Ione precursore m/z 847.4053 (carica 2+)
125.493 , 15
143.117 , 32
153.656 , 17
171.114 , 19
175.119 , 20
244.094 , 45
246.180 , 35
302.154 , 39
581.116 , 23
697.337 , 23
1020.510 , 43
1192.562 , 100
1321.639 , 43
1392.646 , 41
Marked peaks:
246.180	y2
1192.562	y10
1321.639	y11
1392.646	y12
171.114	b2
302.154	b3
143.117	a2
Leading candidate: GLMAEC(cam)SSFHSQLVK
Probability: 0.90
Competing matches: nothing close
Molecular formula: C72H116N20O23S2
Precursor mass error: -0.2 ppm
From protein: Carnitine O-palmitoyltransferase 2, mitochondrial (LOC113497138, A0A7E5VVG3)
Protein positions: 529-543
Protein's organism: Trichoplusia ni
Residues the ladder does not order: G1-L2, C6-L13, V14-K15

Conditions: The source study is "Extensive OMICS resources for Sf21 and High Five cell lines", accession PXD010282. The study covers Spodoptera frugiperda and Trichoplusia ni. Experimental condition: strain: High Five; material: cells; extract: tryptic peptides, high pH reversed-phase prefractionated; method: MaxQuant Andromeda peak list, HCD FTMS. Proteolytic enzyme: trypsin. Fragment m/z values are singly charged equivalents where a charge could be assigned, and as recorded otherwise.